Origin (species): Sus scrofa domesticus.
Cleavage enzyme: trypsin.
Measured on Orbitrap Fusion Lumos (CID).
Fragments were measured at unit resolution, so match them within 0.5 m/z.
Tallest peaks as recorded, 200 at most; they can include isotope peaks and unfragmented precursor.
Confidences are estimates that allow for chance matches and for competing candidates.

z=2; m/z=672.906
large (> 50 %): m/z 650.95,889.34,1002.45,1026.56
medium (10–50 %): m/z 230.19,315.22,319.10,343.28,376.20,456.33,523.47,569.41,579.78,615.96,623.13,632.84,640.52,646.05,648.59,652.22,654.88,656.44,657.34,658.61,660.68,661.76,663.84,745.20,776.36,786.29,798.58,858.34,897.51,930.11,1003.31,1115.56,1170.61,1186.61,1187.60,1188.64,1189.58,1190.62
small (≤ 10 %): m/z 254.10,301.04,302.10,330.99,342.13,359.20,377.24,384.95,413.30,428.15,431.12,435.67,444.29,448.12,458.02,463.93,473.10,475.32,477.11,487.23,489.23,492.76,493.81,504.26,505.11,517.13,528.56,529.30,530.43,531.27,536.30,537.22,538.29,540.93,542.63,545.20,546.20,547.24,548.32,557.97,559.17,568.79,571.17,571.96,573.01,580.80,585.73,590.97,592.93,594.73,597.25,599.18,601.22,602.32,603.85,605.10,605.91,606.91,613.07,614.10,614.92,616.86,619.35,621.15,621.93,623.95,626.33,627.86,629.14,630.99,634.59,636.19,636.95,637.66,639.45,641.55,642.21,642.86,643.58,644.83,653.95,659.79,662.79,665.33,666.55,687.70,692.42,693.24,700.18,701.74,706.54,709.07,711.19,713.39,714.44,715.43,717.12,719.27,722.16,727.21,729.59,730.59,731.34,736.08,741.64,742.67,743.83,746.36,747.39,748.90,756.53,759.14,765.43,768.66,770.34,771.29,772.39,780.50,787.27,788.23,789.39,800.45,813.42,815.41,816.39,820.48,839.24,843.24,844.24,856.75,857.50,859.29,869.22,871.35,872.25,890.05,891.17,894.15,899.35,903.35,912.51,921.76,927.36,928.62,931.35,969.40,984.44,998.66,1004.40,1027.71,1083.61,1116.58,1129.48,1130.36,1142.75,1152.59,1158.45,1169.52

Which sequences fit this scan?
* [TMT6plex]-LLLTQVEGSR: confident

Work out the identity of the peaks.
[(315.22, "a1"), (319.10, "y3"), (343.28, "b1"), (448.12, "y4"), (456.33, "b2"), (547.24, "y5"), (548.32, "y5+i"), (569.41, "b3"), (657.34, "y6-H2O"), (663.84, "precursor-H2O(2+)"), (776.36, "y7"), (780.50, "b5-H2O"), (798.58, "b5"), (889.34, "y8"), (897.51, "b6"), (1002.45, "y9"), (1003.31, "y9+i"), (1026.56, "b7"), (1027.71, "b7+i"), (1083.61, "b8"), (1152.59, "b9-H2O"), (1170.61, "b9")]

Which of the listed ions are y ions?
y3, y4, y5, y7, y8 and y9.